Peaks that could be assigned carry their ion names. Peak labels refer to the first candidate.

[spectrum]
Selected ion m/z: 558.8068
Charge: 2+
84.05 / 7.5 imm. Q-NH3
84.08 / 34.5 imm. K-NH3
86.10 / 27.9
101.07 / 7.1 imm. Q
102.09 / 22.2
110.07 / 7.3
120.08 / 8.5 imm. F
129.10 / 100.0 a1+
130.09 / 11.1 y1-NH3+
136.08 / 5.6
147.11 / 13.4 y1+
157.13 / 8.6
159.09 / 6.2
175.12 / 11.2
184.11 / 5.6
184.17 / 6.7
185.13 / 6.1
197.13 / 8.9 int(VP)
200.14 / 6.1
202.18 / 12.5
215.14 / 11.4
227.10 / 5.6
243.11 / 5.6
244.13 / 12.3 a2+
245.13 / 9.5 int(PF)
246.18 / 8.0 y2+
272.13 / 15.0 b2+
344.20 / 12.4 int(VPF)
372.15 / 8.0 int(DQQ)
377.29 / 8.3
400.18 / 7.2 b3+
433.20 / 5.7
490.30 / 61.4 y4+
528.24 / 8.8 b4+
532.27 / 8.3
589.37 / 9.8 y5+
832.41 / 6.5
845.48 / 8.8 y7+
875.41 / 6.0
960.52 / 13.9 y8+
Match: (cam)-VDQQVPFVK
Reliability: probable, 85%
Modified residues: carbamidomethylation on the N-terminus | Formula: C51H81N13O15 | Theoretical neutral mass: 1115.5975 Da | Share of listed intensity explained: 67% | Bonds covered: 7 of 8 | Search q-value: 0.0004 | Protein: CAP20 protein (BJF96_g4915, A0A2J8C426) | Location: 87-95 | Order taken from the database: P6-F7

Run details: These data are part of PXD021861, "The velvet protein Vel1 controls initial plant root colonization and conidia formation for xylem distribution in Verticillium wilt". The material is from Verticillium dahliae JR2. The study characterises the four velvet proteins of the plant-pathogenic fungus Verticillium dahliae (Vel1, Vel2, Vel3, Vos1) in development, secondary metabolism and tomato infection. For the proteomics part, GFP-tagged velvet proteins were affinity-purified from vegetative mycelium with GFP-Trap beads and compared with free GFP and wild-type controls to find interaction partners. Experimental condition: strain: JR2; material: mycelium; medium: potato dextrose medium; time: 72 h growth; extract: GFP-Trap affinity pull-down. Protein digestion was performed with trypsin. The instrument used was Q Exactive HF. Fragments with a clear isotope pattern were recalculated as singly charged ions.